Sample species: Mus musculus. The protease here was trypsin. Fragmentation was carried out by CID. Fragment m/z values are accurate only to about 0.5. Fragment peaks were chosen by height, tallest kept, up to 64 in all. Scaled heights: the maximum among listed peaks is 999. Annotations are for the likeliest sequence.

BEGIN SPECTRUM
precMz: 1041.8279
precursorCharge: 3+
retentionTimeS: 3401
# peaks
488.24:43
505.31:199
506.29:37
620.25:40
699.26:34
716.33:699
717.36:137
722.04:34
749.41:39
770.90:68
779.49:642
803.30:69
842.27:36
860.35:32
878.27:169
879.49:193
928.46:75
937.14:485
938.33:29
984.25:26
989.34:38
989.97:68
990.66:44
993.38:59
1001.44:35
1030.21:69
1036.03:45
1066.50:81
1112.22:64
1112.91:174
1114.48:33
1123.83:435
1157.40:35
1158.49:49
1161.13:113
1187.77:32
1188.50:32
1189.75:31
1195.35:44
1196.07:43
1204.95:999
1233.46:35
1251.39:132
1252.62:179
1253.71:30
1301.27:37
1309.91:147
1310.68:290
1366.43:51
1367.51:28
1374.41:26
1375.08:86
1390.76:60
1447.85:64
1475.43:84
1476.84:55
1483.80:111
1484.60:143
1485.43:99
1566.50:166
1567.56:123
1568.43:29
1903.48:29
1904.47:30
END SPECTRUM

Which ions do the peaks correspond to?
505.31 -> y2, 506.29 -> y2 13C, 620.25 -> y3, 699.26 -> b5-NH3, 716.33 -> b5, 717.36 -> b5 13C, 722.04 -> b10^2, 749.41 -> y4, 779.49 -> b11^2, 803.30 -> b6, 860.35 -> y5-H2O, 878.27 -> y5, 879.49 -> b13^2, 937.14 -> b14^2, 993.38 -> y6, 1001.44 -> b15^2, 1066.50 -> b16^2, 1112.91 -> y15^2, 1114.48 -> b17-H2O^2, 1123.83 -> b17^2, 1161.13 -> y16^2, 1204.95 -> y17^2, 1233.46 -> y8-H2O, 1251.39 -> y8, 1252.62 -> b19^2, 1366.43 -> y9, 1367.51 -> y9 13C, 1375.08 -> b21^2, 1390.76 -> y21^2, 1566.50 -> y11, 1567.56 -> y11 13C

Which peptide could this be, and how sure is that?
(+229.16)-NGSLDSPGK(+229.16)QDAEDEEDEEDEK(+229.16)
Confidence: secure

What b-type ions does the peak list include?
b5, b6, b10, b11, b13, b14, b15, b16, b17, b19 and b21.

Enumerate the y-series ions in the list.
y2, y3, y4, y5, y6, y8, y9, y11, y15, y16, y17 and y21.